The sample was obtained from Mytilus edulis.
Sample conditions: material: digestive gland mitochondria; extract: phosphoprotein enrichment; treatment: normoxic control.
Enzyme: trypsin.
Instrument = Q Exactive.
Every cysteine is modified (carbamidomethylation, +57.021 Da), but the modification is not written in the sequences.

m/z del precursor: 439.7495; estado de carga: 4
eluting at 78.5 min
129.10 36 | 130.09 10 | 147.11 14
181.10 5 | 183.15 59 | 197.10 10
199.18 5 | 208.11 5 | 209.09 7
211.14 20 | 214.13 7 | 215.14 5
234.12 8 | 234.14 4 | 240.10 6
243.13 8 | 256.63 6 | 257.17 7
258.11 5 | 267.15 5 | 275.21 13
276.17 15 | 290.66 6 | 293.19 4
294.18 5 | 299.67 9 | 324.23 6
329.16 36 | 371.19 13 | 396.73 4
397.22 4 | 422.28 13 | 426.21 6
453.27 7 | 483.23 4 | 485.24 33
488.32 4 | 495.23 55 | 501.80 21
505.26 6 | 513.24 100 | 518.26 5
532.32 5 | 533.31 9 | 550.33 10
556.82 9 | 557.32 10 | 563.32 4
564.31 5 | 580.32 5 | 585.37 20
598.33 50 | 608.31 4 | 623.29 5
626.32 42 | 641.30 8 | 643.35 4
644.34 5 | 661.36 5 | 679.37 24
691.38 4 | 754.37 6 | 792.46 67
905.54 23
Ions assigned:
129.10 y1-H2O+
130.09 y1-NH3+
147.11 y1+
183.15 internal PI-CO
197.10 b2-NH3+
211.14 internal PI
214.13 b2+
215.14 internal LE-CO
240.10 internal EQ-H2O
243.13 internal LE
258.11 internal EQ
275.21 y2+
276.17 internal FK
324.23 internal PIL
329.16 b3+
371.19 internal LEQ
396.73 y6++
422.28 y3+
426.21 b4+
453.27 y7++
485.24 a5+
495.23 b5-H2O+
501.80 y8++
513.24 b5+
518.26 internal LEQF
532.32 y4-H2O+
533.31 y4-NH3+
550.33 y4+
556.82 y9-H2O++
557.32 y9-NH3++
598.33 a6+
608.31 b6-H2O+
626.32 b6+
661.36 y5-H2O+
679.37 y5+
792.46 y6+
905.54 y7+
Candidate: GRDPSIQPILEQFKK (prob. 99%)
Theoretical neutral mass: 1754.9679 Da
Precursor error: +0.6 ppm
Share of listed intensity explained: 83%
Cleavages seen: 13 of 14
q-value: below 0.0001
Organism: Mytilus edulis
Measured neutral mass: 1754.969 Da
Residues the ladder does not order: G1-R2